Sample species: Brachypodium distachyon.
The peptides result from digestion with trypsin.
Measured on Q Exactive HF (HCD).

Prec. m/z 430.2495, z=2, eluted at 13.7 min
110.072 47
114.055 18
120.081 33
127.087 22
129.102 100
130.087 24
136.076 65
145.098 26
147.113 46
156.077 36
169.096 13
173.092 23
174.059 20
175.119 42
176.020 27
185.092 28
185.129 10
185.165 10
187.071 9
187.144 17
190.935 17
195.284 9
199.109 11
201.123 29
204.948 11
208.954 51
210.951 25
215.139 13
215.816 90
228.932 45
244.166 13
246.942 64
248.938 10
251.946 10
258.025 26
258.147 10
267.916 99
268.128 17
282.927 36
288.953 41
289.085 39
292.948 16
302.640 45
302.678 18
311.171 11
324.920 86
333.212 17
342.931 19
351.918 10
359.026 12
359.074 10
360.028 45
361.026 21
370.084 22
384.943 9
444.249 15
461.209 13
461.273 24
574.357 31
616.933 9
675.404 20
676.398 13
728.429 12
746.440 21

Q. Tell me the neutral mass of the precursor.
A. First m/z − 1.00728, then × 2: 858.484 Da.

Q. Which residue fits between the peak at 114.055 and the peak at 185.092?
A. The gap amounts to 71.037; the matching residue is alanine (A) at residue mass 71.037.

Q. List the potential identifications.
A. [Acetyl]-AATIQSVK (prob. 0.99)

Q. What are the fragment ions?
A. 114.06 (b1), 129.10 (y1-H2O), 130.09 (y1-NH3), 147.11 (y1), 185.09 (b2), 258.15 (a3), 268.13 (b3-H2O), 333.21 (y3), 444.25 (y4-NH3), 461.27 (y4), 574.36 (y5), 675.40 (y6), 728.43 (y7-H2O), 746.44 (y7)

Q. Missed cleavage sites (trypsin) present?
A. No.

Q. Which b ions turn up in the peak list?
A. b1 and b2.